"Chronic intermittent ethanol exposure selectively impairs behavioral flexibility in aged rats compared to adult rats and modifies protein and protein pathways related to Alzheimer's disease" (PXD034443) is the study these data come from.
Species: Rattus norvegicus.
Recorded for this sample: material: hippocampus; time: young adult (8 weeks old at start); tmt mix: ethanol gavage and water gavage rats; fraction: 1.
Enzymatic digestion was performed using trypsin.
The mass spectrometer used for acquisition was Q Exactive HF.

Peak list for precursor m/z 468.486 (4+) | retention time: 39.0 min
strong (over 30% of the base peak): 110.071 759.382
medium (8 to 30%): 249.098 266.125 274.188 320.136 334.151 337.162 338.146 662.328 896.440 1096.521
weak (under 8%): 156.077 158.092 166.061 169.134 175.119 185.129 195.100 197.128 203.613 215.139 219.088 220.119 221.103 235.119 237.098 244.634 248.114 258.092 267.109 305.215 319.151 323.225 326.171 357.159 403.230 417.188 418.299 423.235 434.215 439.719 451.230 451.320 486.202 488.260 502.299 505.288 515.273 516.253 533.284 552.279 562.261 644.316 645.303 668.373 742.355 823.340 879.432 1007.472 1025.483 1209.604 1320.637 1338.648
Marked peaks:
* 759.382 = y6
* 110.071 = immonium H
* 337.162 = b3
* 896.440 = y7
* 1096.521 = y9
* 320.136 = b3-NH3
* 249.098 = b2-NH3
* 662.328 = b6
* 274.188 = y2
* 266.125 = b2
* 338.146 = AEH internal
* 1209.604 = b11
* 319.151 = b3-H2O
* 175.119 = y1
* 505.288 = a5
* 267.109 = EH internal
* 1025.483 = y8
* 533.284 = b5
* 1320.637 = y11-H2O
* 248.114 = b2-H2O
* 197.128 = PV internal
* 258.092 = PC[Carbamidomethyl] internal
* 486.202 = PC[Carbamidomethyl]VE internal
* 516.253 = b5-NH3
* 169.134 = PV-CO internal
* 502.299 = y4
* 645.303 = b6-NH3
* 742.355 = y6-NH3
* 417.188 = b4-NH3
* 439.719 = y7-H2O^2+
* 1338.648 = y11
* 515.273 = b5-H2O
* 434.215 = b4
* 326.171 = PVE internal
* 357.159 = PC[Carbamidomethyl]V internal
* 451.230 = IAEH internal
* 644.316 = b6-H2O
* 403.230 = y3
* 235.119 = HP internal
* 1007.472 = y8-H2O
* 185.129 = IA internal
* 158.092 = y1-NH3
Ranked matches:
* QHAPVEIAEHPC[Carbamidomethyl]VEVR (99%)
Modified residues: carbamidomethylation on C12; Calculated mass: 1869.9156 Da; Matched intensity: 84%; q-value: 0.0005; Order not shown by the fragments: Q1-H2